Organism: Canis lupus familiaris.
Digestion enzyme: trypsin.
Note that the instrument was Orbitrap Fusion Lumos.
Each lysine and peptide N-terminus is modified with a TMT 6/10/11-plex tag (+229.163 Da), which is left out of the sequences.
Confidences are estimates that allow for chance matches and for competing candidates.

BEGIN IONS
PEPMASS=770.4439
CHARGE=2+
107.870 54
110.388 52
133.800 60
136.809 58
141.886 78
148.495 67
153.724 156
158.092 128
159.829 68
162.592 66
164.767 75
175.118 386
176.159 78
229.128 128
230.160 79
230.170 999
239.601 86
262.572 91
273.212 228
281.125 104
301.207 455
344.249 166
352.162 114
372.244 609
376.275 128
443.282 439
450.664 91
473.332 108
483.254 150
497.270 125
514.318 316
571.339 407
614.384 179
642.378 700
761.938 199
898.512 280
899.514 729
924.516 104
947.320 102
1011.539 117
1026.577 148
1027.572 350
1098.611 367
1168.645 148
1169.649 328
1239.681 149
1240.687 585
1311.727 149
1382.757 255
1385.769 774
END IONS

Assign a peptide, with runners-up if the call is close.
AAAAGAPGGSALVAAR
ID confidence: near certain

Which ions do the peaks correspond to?
  230.17 intact tag
  642.38 b6
  372.24 b2
  301.21 b1
  443.28 b3
  571.34 b5
  175.12 y1
  514.32 b4
  898.51 y10
  273.21 a1
  761.94 precursor-NH3^2
  614.38 a6
  344.25 a2
  483.25 PGGSAL internal
  1239.68 y15
  1026.58 y12
  1168.65 y14
  158.09 y1-NH3
  229.13 y2-NH3
  1011.54 b11

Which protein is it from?
Tumor necrosis factor alpha-induced protein 2 (A0A8C0S7P2), residues 262 to 277 (not unique: other genes encoding it, 2).

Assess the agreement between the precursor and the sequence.
The expected m/z is 770.4439, making the error 0.0 ppm.

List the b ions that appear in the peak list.
b1, b2, b3, b4, b5, b6 and b11.

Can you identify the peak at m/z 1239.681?
The signal at m/z 1239.681 is annotated y15: the last 15 residues (AAAGAPGGSALVAAR), charge 1+.